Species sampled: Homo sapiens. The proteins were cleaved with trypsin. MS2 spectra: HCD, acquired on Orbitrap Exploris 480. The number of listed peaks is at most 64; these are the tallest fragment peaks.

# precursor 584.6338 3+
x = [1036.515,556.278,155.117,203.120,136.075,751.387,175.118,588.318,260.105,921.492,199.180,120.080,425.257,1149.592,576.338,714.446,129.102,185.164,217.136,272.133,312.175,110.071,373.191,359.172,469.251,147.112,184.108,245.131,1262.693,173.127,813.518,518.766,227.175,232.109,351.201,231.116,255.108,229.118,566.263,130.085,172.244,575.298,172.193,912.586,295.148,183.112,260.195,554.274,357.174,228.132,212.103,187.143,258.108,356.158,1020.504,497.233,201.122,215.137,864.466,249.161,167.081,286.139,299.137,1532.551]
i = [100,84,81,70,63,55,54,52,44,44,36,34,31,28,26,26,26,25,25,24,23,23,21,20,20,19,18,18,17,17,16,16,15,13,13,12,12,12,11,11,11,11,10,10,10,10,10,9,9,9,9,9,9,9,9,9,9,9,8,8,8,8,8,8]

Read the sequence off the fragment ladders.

The precursor has m/z 584.6338 and charge 3+, which gives a neutral mass of 1750.880 Da.

y series, reading in from the C-terminus, initial value water plus a proton (19.018):
y1 175.118: +156.100 = R
y2 312.175: +137.057 = H
y3 425.257: +113.082 = L/I
y4 588.318: +163.061 = Y
y5 751.387: +163.069 = Y
y6 864.466: +113.079 = L/I
y7 921.492: +57.026 = G
y8 1036.515: +115.023 = perhaps D
y9 1149.592: +113.077 = L/I
y10 1262.693: +113.101 = L/I
The gap from the last y ion to the whole peptide (MH+) is 489.19, which corresponds to a gap that this step does not resolve

Starting from a proton (1.007), the b series reads from the N-terminus:
b2 231.116: +230.109 = a mass that would fit E + T, or M + V
b3 359.172: +128.056 = Q

Given the precursor mass, the b ion at 359.172 and the y ion at 1262.693 break bonds that are 131.03 apart: M

Partial sequence: (230.109 Da)QMLL(115.023 Da)GLYYLHR. L is written for L/I.

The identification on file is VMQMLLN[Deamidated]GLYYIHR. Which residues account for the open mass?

VM accounts for the 230.109 gap (calc. 230.109).
N[Deamidated] accounts for the 115.023 gap (calc. 115.027).
Total: 1750.890 Da calculated, 1750.880 Da from the precursor.

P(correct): 0.99
Fragment ions:
175.118,y1
312.175,y2
425.257,y3
588.318,y4
751.387,y5
864.466,y6
921.492,y7
1036.515,y8
518.766,y8++
1149.592,y9
575.298,y9++
1262.693,y10
231.116,b2
359.172,b3
295.148,y2-NH3
203.120,a2
199.180,int. LL-CO
201.122,int. LN[Deamidated]-CO
217.136,int. ML-CO
227.175,int. LL
229.118,int. LN[Deamidated]
232.109,int. MQ-CO
245.131,int. ML
260.105,int. MQ
286.139,int. LN[Deamidated]G
373.191,int. QML
497.233,int. GLYY
110.071,imm(H)
136.075,imm(Y)